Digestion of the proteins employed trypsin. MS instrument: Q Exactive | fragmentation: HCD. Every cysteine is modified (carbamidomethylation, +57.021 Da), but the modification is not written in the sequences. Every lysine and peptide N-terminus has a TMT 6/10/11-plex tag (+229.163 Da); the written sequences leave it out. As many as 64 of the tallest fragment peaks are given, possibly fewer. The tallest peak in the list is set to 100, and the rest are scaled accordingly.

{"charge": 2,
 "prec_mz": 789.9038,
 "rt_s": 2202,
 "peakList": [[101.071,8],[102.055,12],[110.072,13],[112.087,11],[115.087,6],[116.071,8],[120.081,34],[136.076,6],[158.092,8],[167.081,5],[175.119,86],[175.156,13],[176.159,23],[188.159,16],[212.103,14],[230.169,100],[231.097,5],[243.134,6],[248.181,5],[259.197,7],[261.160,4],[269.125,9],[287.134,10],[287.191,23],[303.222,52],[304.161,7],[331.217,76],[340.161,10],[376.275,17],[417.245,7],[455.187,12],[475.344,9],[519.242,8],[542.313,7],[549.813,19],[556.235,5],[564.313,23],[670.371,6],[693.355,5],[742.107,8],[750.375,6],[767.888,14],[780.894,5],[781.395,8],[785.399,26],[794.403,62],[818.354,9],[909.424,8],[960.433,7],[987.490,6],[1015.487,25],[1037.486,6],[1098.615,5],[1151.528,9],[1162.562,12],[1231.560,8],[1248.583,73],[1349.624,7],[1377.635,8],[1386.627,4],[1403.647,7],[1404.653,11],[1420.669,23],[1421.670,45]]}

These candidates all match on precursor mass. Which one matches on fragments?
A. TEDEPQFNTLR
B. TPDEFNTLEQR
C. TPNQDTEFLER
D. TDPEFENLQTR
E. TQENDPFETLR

Candidate C, TPNQDTEFLER. How many b and y ions does each candidate match? 3 for A, 4 for B, 17 for C, 3 for D and 3 for E.

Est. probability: 0.99
Marked peaks:
  101.07 immonium Q
  102.06 immonium E
  112.09 immonium R-NH3
  120.08 immonium F
  158.09 y1-NH3
  175.12 y1
  212.10 int(PN)
  230.17 tag ion
  231.10 int(TE)
  243.13 int(LE)
  261.16 int(FL)
  287.13 y2-NH3
  303.22 a1
  304.16 y2
  331.22 b1
  340.16 int(PNQ)
  417.25 y3
  455.19 int(PNQD)
  519.24 y8(2+)
  542.31 b3
  556.24 int(PNQDT)
  564.31 y4
  670.37 b4
  693.36 y5
  780.89 p-H2O(2+)
  781.40 p-H2O(2+) 13C
  785.40 b5
  794.40 y6
  909.42 y7
  987.49 a7
  1015.49 b7
  1037.49 y8
  1151.53 y9
  1162.56 b8
  1231.56 y10-NH3
  1248.58 y10